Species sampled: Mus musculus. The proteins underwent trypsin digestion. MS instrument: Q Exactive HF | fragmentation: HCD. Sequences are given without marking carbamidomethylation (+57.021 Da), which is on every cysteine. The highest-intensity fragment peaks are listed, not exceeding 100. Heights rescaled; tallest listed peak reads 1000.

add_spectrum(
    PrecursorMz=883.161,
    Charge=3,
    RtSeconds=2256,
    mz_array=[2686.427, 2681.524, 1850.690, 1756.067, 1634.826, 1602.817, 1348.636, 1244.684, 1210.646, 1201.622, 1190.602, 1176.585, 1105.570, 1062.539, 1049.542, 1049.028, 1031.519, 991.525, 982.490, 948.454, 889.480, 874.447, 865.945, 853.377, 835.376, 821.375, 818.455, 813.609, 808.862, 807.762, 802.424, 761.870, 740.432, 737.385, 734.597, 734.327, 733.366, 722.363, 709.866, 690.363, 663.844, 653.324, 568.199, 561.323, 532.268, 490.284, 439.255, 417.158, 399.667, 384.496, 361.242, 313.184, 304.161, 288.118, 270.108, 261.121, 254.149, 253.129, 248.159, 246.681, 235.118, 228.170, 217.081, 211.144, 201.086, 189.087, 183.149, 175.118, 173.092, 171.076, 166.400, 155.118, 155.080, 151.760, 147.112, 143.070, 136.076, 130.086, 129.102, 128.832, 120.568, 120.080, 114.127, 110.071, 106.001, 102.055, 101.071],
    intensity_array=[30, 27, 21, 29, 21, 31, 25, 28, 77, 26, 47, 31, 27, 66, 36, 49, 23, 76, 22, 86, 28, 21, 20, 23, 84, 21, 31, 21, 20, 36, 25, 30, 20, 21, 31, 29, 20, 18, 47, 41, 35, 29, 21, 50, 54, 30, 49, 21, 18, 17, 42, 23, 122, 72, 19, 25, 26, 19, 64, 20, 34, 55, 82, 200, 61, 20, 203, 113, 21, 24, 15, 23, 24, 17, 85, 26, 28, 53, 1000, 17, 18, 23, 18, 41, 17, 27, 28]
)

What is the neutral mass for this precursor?
2646.461 Da, obtained as 3 × (m/z − 1.00728).

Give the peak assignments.
  147.112 y1 +K
  248.159 y2 +T
  361.242 y3 +L
  490.284 y4 +E
  561.323 y5 +A
  690.363 y6 +E
  818.455 y7 +K
  991.525 y17^2+
  1049.028 y18^2+ +N[+0.9840]
  1105.570 y19^2+ +L
  1210.646 y21^2+ +PL
  228.170 b2 +VK
  129.102 y1-H2O
  130.086 y1-NH3
  211.144 b2-NH3
  439.255 int. PLLN[+0.9840]
  102.055 imm E
  110.071 imm H

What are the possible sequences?
1. VKPLLN[+0.9840]SIRHEDELLAKEAELTK, confident, 98%

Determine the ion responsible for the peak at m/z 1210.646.
For m/z 1210.646, the assignment is y21^2+: the last 21 residues (PLLNSIRHEDELLAKEAELTK), charge 2+.